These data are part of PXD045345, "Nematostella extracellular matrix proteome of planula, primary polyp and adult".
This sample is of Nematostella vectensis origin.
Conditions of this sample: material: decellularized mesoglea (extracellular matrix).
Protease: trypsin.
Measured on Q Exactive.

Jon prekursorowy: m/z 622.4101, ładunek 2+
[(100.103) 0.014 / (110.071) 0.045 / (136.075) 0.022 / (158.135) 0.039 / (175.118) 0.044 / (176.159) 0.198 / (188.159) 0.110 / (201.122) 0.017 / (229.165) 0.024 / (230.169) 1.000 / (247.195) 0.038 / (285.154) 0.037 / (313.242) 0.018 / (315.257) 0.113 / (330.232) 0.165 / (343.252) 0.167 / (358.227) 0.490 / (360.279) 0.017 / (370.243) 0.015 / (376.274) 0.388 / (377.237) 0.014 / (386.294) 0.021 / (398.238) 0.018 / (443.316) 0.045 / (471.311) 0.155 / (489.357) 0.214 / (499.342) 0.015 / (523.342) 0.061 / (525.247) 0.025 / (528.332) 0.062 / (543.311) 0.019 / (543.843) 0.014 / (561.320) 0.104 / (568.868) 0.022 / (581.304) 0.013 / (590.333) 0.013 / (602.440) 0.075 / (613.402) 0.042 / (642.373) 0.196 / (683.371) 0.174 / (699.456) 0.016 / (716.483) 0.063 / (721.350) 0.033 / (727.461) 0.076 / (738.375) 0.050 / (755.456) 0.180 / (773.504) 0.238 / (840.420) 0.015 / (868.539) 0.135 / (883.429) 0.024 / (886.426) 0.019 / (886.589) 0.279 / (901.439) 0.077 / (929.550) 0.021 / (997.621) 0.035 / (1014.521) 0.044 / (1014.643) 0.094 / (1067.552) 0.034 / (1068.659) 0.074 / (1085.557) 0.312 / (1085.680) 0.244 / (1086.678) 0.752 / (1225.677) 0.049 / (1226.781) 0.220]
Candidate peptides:
1. [TMT6plex]-QLGNILK[TMT6plex] (99%)
PTMs: a TMT 6/10/11-plex tag on the N-terminus and a TMT 6/10/11-plex tag on K7 | Error: -0.7 ppm | Share of listed intensity explained: 53% | Measured neutral mass: 1242.806 Da
Labelled peaks: 230.169 [intact tag], 285.154 [internal LGN], 330.232 [a1], 358.227 [b1], 376.274 [y1], 398.238 [internal LGNI], 443.316 [a2], 471.311 [b2], 489.357 [y2], 528.332 [b3], 602.440 [y3], 613.402 [p-H2O^2], 642.373 [b4], 699.456 [y4-NH3], 716.483 [y4], 727.461 [a5], 755.456 [b5], 773.504 [y5], 868.539 [b6], 886.589 [y6]